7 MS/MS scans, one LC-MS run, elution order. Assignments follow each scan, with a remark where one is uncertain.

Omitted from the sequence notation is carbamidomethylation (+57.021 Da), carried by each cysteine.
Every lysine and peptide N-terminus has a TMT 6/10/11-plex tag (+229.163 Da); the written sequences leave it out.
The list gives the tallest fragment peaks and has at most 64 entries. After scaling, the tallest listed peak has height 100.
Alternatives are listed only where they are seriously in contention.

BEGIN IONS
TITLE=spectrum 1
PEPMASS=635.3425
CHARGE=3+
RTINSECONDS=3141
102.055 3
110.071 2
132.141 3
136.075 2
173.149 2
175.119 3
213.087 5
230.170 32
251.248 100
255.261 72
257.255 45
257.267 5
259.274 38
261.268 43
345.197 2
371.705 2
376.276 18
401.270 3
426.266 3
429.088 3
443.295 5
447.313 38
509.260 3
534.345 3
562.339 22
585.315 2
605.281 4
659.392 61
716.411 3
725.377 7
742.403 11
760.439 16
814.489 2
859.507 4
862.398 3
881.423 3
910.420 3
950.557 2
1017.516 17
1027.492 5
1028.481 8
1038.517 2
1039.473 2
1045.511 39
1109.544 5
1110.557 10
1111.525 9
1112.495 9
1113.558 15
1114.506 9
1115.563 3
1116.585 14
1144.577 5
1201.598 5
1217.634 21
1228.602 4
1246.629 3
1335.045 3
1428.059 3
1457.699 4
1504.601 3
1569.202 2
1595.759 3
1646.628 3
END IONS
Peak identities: 376.276 [y1], 447.313 [y2], 562.339 [y3], 659.392 [y4], 760.439 [y5], 859.507 [y6], 443.295 [b2], 742.403 [b5], 371.705 [b5++], 1045.511 [b8], 1144.577 [b9], 1457.699 [b12], 426.266 [b2-NH3], 725.377 [b5-NH3], 1027.492 [b8-H2O], 1028.481 [b8-NH3], 1228.602 [b10-NH3], 1017.516 [a8], 1116.585 [a9], 102.055 [immonium E], 230.170 [tag ion]
Hits: {"GRPSDSSEVTPDAK": "99%"}
Molecular formula: C74[13C]8H136N20[15N]2O29
Mass error: +0.2 ppm
Backbone bonds with an ion: 8 of 13
Observed mass: 1903.006 Da

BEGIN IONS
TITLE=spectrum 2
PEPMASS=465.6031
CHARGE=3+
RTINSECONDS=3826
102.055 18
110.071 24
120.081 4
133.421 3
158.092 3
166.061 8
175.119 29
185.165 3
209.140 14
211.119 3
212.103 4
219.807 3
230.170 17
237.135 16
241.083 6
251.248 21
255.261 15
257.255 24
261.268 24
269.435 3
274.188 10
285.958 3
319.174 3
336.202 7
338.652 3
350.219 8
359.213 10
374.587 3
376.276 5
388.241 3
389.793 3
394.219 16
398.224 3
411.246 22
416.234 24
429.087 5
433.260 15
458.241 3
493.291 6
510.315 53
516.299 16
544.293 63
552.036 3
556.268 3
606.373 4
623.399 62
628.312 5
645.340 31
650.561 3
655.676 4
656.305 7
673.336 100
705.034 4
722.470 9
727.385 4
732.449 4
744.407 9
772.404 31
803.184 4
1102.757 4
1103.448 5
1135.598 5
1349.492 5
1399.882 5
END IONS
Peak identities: 175.119 [y1], 274.188 [y2], 411.246 [y3], 510.315 [y4], 623.399 [y5], 722.470 [y6], 359.213 [b1], 416.234 [b2], 544.293 [b3], 673.336 [b4], 772.404 [b5], 158.092 [y1-NH3], 394.219 [y3-NH3], 493.291 [y4-NH3], 606.373 [y5-NH3], 398.224 [b2-H2O], 656.305 [b4-NH3], 388.241 [a2], 516.299 [a3], 645.340 [a4], 744.407 [a5], 209.140 [int VH-CO], 237.135 [int VH], 336.202 [int VHV], 350.219 [int IVH], 102.055 [immonium E], 110.071 [immonium H], 230.170 [tag ion]
Hits: {"EGQEVIVHVR": "99%"}
Molecular formula: C58[13C]4H104N17[15N]O18
Mass error: -0.4 ppm
Backbone bonds with an ion: 9 of 9
Observed mass: 1393.787 Da

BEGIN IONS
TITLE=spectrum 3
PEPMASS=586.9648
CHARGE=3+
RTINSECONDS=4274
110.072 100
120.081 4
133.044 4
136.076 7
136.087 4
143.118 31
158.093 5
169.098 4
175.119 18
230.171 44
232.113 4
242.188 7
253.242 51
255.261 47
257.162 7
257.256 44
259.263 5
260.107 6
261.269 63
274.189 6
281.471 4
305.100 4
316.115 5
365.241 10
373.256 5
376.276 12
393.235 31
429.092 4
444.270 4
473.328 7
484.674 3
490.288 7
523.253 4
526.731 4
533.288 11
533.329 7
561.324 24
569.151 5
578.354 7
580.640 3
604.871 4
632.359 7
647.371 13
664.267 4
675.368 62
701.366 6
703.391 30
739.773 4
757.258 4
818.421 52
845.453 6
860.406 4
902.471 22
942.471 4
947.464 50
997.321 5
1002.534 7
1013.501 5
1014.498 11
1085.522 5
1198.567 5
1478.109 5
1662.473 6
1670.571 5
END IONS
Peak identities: 175.119 [y1], 274.189 [y2], 373.256 [y3], 533.288 [y4], 632.359 [y5], 703.391 [y6], 818.421 [y7], 947.464 [y8], 1198.567 [y10], 393.235 [b1], 490.288 [b2], 561.324 [b3], 675.368 [b4], 158.093 [y1-NH3], 257.162 [y2-NH3], 365.241 [a1], 533.329 [a3], 647.371 [a4], 169.098 [int PA], 232.113 [int VC-CO], 260.107 [int VC], 316.115 [int EDA], 664.267 [int PANHED], 110.072 [immonium H], 133.044 [immonium C(cam)], 136.076 [immonium Y], 230.171 [tag ion]
Hits: {"YPANHEDAVCVVR": "99%"}
Molecular formula: C73[13C]4H120N21[15N]O23S
Mass error: +0.2 ppm
Backbone bonds with an ion: 12 of 12
Observed mass: 1757.873 Da

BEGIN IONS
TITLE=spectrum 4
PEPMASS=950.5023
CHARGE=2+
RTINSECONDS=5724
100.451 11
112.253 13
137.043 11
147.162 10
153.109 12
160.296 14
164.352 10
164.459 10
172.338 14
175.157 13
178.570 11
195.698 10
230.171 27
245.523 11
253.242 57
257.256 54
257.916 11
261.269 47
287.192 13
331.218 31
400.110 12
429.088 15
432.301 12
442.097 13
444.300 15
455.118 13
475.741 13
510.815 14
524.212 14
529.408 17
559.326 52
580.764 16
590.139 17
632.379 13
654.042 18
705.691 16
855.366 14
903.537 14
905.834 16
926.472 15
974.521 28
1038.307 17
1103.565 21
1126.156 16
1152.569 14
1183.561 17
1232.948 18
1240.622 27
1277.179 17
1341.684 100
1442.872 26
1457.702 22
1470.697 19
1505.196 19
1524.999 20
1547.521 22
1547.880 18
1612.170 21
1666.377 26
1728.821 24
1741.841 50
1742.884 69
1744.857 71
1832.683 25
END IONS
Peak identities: 974.521 [y8], 1103.565 [y9], 1240.622 [y10], 331.218 [b1], 444.300 [b2], 559.326 [b3], 926.472 [b6], 230.171 [tag ion]
Hits: {"TIDTHEQEIQSLTR": "99%"}
Molecular formula: C77[13C]4H135N22[15N]O29
Mass error: -0.0 ppm
Backbone bonds with an ion: 6 of 13
Observed mass: 1898.990 Da

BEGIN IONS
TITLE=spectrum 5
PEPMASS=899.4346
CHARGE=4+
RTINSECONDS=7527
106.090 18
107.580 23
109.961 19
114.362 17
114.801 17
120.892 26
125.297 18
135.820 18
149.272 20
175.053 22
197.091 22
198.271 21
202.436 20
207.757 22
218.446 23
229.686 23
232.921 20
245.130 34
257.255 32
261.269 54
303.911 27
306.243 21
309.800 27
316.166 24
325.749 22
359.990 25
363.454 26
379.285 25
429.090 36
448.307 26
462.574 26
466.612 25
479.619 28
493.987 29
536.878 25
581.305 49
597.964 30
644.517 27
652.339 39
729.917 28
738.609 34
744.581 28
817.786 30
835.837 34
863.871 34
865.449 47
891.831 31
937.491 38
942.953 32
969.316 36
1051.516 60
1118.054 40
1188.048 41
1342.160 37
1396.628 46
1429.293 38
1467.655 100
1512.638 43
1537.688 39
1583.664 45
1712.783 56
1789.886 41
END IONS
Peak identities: 581.305 [y5], 652.339 [y6], 865.449 [y8], 1051.516 [y10], 1396.628 [y13], 1467.655 [y14]
Hits: {"QGEEKHEFDNPNPFATDEDANVASVGYR": "60%", "another sequence or form": "40%"}
Observed mass: 3593.709 Da

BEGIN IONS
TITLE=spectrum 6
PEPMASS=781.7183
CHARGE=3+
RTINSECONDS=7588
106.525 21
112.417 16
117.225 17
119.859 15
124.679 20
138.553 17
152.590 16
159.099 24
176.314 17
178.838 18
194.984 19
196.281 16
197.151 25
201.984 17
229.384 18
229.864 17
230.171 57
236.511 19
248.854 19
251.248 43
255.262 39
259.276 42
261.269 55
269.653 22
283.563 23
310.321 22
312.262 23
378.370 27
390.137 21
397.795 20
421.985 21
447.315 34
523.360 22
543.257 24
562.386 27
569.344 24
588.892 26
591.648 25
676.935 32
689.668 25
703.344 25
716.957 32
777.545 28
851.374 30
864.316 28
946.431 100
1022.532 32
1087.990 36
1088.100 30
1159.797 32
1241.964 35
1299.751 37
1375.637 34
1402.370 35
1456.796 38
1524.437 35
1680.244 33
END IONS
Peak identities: 447.315 [y2], 1022.532 [y7], 703.344 [b5], 946.431 [b8], 230.171 [tag ion]
Hits: {"EGEASAGDVEFPEEGYAK": "60%", "another sequence or form": "40%"}
Observed mass: 2342.133 Da

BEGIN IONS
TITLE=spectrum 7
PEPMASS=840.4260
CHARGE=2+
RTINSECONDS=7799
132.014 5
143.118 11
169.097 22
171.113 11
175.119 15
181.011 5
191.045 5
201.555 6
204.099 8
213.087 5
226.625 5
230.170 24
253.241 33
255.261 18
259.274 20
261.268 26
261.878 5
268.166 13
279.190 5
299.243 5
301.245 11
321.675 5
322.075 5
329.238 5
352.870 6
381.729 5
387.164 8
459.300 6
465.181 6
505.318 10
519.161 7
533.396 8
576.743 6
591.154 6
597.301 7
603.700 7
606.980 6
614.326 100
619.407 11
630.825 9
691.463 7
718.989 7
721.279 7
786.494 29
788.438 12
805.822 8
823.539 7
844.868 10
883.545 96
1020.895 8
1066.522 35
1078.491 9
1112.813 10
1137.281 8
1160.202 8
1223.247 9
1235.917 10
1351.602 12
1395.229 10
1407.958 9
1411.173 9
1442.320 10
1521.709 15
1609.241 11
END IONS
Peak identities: 175.119 [y1], 614.326 [y5], 1351.602 [y12], 329.238 [b1], 788.438 [b6], 1066.522 [b8], 387.164 [y3-NH3], 597.301 [y5-NH3], 301.245 [a1], 230.170 [tag ion]
Hits: {"VGSISDYDPINDR": "90%"}
Molecular formula: C69[13C]4H115N18[15N]O26
Mass error: +0.6 ppm
Backbone bonds with an ion: 4 of 12
Observed mass: 1678.837 Da

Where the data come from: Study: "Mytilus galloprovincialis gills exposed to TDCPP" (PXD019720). Species of origin: Mytilus galloprovincialis. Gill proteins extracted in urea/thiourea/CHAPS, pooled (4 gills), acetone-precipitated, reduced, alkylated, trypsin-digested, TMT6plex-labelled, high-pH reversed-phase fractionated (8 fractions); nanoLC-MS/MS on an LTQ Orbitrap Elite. Sample conditions: run type: fraction series; material: gills; mixed conditions: control, solvent control (acetone) and TDCPP 10 µg/L at 7 and 28 days; extract: high pH reversed-phase peptide fraction; fraction: fraction 2. The protein sample was treated with trypsin for digestion. Instrument | LTQ Orbitrap Elite.